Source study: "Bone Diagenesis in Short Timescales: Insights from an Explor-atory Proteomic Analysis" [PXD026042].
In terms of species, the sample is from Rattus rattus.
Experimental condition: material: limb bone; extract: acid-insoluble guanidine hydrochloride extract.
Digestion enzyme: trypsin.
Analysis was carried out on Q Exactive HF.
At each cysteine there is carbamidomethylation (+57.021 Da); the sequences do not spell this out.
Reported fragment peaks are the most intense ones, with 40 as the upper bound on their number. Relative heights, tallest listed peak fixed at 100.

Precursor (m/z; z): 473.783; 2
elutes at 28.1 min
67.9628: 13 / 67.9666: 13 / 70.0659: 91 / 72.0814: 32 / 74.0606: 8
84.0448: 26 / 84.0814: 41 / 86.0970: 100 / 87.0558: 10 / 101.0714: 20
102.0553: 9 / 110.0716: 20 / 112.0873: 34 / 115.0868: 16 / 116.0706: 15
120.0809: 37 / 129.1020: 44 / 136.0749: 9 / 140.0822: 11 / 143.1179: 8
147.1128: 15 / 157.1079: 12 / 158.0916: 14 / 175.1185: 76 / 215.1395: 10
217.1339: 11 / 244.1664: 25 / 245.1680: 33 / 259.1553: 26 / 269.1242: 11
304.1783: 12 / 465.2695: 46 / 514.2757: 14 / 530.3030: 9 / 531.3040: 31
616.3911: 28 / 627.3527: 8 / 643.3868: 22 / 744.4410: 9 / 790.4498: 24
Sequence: RFLNLQR, probability 0.99
Modifications: none | Calculated mass: 945.5508 Da | Matched intensity: 50% | Bonds covered: 5 of 6 | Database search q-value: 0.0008 | Source protein: Secreted phosphoprotein 24 (Spp2, Q62740) | Residues: 188-194 | Observed mass: 945.551 Da | Order taken from the database: L5-Q6
What each peak is: 175.1185 y1, 530.3030 y4, 643.3868 y5, 790.4498 y6, 304.1783 b2, 531.3040 b4, 157.1079 y1-H2O, 158.0916 y1-NH3, 514.2757 b4-NH3, 627.3527 b5-NH3, 465.2695 precursor-NH3^2, 84.0448 imm. Q-NH3, 86.0970 imm. L/I, 87.0558 imm. N, 101.0714 imm. Q, 112.0873 imm. R-NH3, 120.0809 imm. F